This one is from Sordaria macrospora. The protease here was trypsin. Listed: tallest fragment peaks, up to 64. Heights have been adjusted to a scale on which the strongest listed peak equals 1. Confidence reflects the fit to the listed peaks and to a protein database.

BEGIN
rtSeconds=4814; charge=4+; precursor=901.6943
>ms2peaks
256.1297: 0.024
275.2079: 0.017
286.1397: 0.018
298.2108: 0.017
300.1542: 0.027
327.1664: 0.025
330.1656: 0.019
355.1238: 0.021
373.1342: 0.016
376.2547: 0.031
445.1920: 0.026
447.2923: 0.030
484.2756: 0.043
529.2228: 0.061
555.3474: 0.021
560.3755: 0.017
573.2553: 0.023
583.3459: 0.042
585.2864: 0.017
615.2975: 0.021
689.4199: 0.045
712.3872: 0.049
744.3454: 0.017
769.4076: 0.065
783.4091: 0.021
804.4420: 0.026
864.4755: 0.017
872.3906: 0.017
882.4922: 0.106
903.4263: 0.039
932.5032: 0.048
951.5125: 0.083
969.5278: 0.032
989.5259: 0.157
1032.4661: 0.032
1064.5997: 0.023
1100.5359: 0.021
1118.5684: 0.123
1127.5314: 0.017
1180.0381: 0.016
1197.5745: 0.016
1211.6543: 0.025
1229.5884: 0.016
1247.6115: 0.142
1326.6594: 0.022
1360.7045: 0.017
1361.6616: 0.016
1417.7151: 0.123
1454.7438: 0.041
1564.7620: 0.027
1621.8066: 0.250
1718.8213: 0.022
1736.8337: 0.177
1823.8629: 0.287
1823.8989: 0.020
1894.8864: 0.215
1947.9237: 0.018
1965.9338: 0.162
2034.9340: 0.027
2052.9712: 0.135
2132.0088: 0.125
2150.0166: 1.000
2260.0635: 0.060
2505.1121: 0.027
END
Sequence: ALLGEVEGLSLEDQPSAASN[Deamidated]GFGLEEGGADELATKK - highly likely
PTMs: deamidation on N20 | Calculated monoisotopic mass: 3602.7475 Da | Precursor mass error: +0.2 ppm | Explained intensity: 93% | Bond coverage: 27 of 35 | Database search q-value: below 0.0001 | From protein: Coatomer subunit alpha (SMACR_03535, A0A8S8ZZB5) | Residues: 833-868 | Species: Sordaria macrospora
Fragment matches:
y2: 275.2079
y3: 376.2547
y4: 447.2923
y5: 560.3755
y6: 689.4199
y7: 804.4420
y9: 932.5032
y10: 989.5259
y11: 1118.5684
y12: 1247.6115
y13: 1360.7045
y14: 1417.7151
y16: 1621.8066
y17: 1736.8337
y18: 1823.8629
y19: 1894.8864
y20: 1965.9338
y21: 2052.9712
y22: 2150.0166
b3: 298.2108
b5: 484.2756
b6: 583.3459
b7: 712.3872
b8: 769.4076
b9: 882.4922
b10: 969.5278
b12: 1211.6543
b14: 1454.7438
y12-H2O: 1229.5884
y12-H2O^2: 615.2975
y17-H2O: 1718.8213
y18-H2O^2: 903.4263
y20-H2O: 1947.9237
y22-H2O: 2132.0088
y23-H2O: 2260.0635
y25-NH3: 2505.1121
b9-H2O: 864.4755
b10-H2O: 951.5125
b11-H2O: 1064.5997
a6: 555.3474
internal-PSA: 256.1297
internal-GEV: 286.1397
internal-LGE: 300.1542
internal-PSAA: 327.1664
internal-SLE: 330.1656
internal-EDQ-H2O: 355.1238
internal-EDQ: 373.1342
internal-SLED: 445.1920
internal-PSAASN[Deamidated]: 529.2228